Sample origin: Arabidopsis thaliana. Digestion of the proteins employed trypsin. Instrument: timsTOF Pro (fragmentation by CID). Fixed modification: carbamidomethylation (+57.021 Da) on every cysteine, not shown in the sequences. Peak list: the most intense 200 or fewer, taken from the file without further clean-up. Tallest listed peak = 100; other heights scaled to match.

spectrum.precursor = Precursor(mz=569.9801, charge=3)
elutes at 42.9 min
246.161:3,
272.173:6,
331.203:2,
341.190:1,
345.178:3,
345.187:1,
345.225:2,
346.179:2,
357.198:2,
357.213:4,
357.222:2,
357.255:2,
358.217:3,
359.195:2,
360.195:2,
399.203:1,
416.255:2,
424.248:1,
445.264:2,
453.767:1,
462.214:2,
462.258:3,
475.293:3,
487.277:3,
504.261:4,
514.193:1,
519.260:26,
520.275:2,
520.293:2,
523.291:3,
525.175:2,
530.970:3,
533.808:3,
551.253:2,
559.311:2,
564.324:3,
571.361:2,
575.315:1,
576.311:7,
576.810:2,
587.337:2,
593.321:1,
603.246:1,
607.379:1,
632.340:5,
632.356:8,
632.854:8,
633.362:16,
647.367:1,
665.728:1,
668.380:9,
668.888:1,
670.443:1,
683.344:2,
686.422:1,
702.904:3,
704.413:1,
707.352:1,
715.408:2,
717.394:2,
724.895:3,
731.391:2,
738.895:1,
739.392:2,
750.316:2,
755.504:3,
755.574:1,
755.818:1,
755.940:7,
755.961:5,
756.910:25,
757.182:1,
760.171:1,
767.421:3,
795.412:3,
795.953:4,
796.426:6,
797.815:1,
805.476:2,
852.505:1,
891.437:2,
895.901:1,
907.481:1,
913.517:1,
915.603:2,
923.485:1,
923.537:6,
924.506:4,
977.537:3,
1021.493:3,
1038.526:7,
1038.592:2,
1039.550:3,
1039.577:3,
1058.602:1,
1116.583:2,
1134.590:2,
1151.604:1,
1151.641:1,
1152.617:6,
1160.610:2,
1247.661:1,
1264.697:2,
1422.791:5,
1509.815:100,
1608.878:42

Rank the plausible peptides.
VVSSAIIDKYIGESAR
Confidence: 99%

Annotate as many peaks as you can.
246.161 (y2) | 519.260 (y5) | 632.340 (y6) | 795.412 (y7) | 462.258 (y8^2) | 1038.526 (y9) | 1151.604 (y10) | 576.311 (y10^2) | 1264.697 (y11) | 668.380 (y12^2) | 1422.791 (y13) | 1509.815 (y14) | 1608.878 (y15) | 767.421 (b15^2) | 1021.493 (y9-NH3) | 1134.590 (y10-NH3) | 1247.661 (y11-NH3) | 795.953 (y15-H2O^2) | 796.426 (y15-NH3^2) | 1058.602 (b10-H2O) | 359.195 (int(SSAI)) | 576.810 (y10^2 isotope)

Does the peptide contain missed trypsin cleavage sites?
Yes, 1: after K9.

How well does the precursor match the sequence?
Since the calculated m/z is 569.9807, the error works out to -1.1 ppm.